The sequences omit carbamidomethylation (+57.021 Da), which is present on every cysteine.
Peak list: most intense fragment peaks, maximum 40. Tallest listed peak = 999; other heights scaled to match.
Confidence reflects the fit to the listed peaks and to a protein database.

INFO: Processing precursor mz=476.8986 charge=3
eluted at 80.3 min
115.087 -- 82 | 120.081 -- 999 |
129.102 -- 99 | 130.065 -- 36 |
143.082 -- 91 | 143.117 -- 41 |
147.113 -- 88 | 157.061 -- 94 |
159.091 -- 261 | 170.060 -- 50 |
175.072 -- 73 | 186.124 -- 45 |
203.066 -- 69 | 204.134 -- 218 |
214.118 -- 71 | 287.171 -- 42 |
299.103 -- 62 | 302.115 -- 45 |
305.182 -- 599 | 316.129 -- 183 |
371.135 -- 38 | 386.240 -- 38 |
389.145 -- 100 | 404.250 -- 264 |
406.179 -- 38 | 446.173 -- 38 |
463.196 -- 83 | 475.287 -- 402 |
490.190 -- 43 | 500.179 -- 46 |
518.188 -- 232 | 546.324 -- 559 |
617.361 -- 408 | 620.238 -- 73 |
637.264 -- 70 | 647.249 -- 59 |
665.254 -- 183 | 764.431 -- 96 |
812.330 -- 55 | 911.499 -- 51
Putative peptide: SDWEFFAAAVTGK (confidence 99%)
PTMs: none | Molecular formula: C67H93N15O20 | Matched intensity: 93% | Backbone bonds with an ion: 11 of 12 | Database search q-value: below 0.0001 | From protein: Glutaminase A (SMACR_02525, A0A8S8ZQD4) | Protein positions: 757-769
Annotation:
147.113	y1+
204.134	y2+
305.182	y3+
404.250	y4+
475.287	y5+
546.324	y6+
617.361	y7+
764.431	y8+
911.499	y9+
203.066	b2+
389.145	b3+
518.188	b4+
665.254	b5+
812.330	b6+
129.102	y1-H2O+
186.124	y2-H2O+
287.171	y3-H2O+
386.240	y4-H2O+
371.135	b3-H2O+
500.179	b4-H2O+
647.249	b5-H2O+
175.072	a2+
490.190	a4+
637.264	a5+
115.087	int AA-CO
143.082	int AA
214.118	int AAA
302.115	int DW
316.129	int WE
463.196	int WEF
120.081	Imm-F
159.091	Imm-W

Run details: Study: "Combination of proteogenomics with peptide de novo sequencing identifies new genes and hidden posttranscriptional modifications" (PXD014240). The specimen is from Sordaria macrospora. Experimental condition: strain: R19027 (wild type); genotype: wild type; genome: PRJNA391581; material: mycelium; time: 7 days; medium: BMM liquid medium; method: trypsin digestion, pH 8. Enzyme used for proteolysis: trypsin.